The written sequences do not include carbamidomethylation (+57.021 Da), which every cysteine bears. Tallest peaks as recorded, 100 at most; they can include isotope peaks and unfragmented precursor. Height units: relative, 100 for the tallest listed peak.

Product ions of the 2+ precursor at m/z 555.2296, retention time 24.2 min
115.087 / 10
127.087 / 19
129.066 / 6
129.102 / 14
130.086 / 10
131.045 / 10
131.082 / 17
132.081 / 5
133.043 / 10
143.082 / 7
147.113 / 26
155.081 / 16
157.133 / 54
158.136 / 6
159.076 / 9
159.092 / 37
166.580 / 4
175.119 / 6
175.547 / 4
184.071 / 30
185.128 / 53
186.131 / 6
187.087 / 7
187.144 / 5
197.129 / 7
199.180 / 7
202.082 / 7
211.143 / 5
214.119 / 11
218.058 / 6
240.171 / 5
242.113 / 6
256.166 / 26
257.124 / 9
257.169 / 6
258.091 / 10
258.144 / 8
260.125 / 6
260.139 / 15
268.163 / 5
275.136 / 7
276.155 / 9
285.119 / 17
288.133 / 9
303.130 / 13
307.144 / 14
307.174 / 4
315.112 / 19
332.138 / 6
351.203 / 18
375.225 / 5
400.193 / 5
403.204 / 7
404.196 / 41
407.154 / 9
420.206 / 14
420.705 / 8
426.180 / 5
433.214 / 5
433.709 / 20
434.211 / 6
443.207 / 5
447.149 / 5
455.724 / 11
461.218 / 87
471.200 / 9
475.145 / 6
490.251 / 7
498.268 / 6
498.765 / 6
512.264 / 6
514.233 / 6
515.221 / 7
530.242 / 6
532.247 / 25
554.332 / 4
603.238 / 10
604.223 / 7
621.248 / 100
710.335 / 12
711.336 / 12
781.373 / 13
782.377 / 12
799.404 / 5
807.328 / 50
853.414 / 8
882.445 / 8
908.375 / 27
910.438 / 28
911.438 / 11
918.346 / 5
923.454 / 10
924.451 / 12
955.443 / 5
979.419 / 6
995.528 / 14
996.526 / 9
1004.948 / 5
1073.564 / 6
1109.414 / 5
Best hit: (carb)-SATWCGPCK, high, 99%
Chemical formula: C45H68N14O15S2; Precursor error: +1.5 ppm; Share of listed intensity explained: 42%; Species: Homo sapiens; Order taken from the database: none
Interpreted peaks: 621.248 y5, 461.218 y4, 807.328 y6, 404.196 y3, 159.092 imm. W, 184.071 b2-H2O, 908.375 y7, 147.113 y1, 315.112 internal CGP, 285.119 b3-H2O, 307.144 y2, 129.102 y1-H2O, 303.130 b3, 130.086 y1-NH3, 131.045 b1, 133.043 imm. C(cam), 471.200 b4-H2O, 604.223 y5-NH3, 202.082 b2, 275.136 a3, 979.419 y8, 475.145 internal CGPC, 443.207 y4-H2O

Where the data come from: Sampled organism(s): Homo sapiens. Fragmentation was carried out by HCD.